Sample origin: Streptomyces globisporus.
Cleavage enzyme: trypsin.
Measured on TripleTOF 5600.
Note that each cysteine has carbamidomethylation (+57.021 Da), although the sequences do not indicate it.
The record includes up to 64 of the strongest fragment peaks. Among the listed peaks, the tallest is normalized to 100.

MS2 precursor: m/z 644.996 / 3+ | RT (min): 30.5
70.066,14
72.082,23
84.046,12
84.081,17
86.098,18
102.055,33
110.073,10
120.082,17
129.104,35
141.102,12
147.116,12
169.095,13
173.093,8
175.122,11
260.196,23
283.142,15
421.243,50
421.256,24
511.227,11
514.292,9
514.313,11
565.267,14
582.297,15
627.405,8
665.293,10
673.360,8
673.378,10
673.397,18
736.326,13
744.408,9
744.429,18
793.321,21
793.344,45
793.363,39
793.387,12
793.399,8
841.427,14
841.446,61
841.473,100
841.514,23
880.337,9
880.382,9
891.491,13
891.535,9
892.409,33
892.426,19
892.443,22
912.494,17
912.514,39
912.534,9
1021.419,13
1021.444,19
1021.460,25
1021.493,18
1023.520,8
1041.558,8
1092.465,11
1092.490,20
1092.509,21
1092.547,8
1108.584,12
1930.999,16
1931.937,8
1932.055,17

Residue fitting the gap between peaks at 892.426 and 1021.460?
Here the gap is 129.034, a match for glutamate (E) with its residue mass of 129.043.

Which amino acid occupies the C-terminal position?
K, that is, lysine.

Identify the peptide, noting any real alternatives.
1. KMFEEAGVEAPANLADLK [99%]

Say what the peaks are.
ion	m/z
y2	260.196
y6	673.397
y7	744.429
y8	841.473
y8^2	421.243
y9	912.514
y10	1041.558
b5	665.293
b6	736.326
b7	793.363
b8	892.426
b9	1021.460
b9^2	511.227
b10	1092.509
internal PAN	283.142
imm P	70.066
imm V	72.082
imm K-17	84.081
imm L/I	86.098
imm E	102.055
imm F	120.082

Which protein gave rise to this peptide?
Maltodextrin ABC transporter, substrate-binding protein MdxE (SGL43_01338, A0ABM9GUI5), residues 160 to 177.

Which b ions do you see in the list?
b5, b6, b7, b8, b9 and b10.

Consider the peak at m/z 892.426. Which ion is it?
The signal at m/z 892.426 is annotated b8: the first 8 residues (KMFEEAGV), charge 1+.